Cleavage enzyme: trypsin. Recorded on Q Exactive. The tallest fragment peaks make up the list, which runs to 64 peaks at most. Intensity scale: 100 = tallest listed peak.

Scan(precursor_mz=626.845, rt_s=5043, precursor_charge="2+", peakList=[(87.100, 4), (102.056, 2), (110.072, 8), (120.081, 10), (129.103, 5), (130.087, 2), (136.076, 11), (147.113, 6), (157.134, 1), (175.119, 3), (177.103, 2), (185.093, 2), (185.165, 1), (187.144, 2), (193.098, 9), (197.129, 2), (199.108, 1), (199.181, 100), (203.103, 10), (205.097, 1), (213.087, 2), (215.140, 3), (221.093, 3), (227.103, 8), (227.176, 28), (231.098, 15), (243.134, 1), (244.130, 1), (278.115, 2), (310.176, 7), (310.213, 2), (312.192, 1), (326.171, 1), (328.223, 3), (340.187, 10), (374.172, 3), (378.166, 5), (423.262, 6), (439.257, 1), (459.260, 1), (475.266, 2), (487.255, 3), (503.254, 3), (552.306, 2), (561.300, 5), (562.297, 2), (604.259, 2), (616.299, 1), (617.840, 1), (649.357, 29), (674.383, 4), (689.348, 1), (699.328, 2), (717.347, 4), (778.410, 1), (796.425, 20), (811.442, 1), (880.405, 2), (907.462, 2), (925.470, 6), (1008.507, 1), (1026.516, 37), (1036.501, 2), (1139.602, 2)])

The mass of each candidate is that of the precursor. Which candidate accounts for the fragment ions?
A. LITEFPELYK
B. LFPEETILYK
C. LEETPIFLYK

A = LITEFPELYK. Matched b and y ions per candidate: 11 for A, 7 for B and 5 for C.

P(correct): 0.99
Ions assigned: 102.056 is imm E | 120.081 is imm F | 129.103 is y1-H2O | 130.087 is y1-NH3 | 136.076 is imm Y | 147.113 is y1 | 187.144 is internal IT-CO | 197.129 is internal IT-H2O | 199.108 is internal PE-CO | 199.181 is a2 | 203.103 is internal TE-CO | 213.087 is internal TE-H2O | 215.140 is internal IT | 227.103 is internal PE | 227.176 is b2 | 231.098 is internal TE | 243.134 is internal EL | 310.176 is y2 | 310.213 is b3-H2O | 328.223 is b3 | 340.187 is internal PEL | 374.172 is internal EFP | 378.166 is internal TEF | 423.262 is y3 | 439.257 is b4-H2O | 487.255 is internal FPEL | 503.254 is internal PELY | 552.306 is y4 | 561.300 is y9-H2O++ | 617.840 is precursor-H2O++ | 649.357 is y5 | 778.410 is y6-H2O | 796.425 is y6 | 907.462 is y7-H2O | 925.470 is y7 | 1008.507 is y8-H2O | 1026.516 is y8 | 1139.602 is y9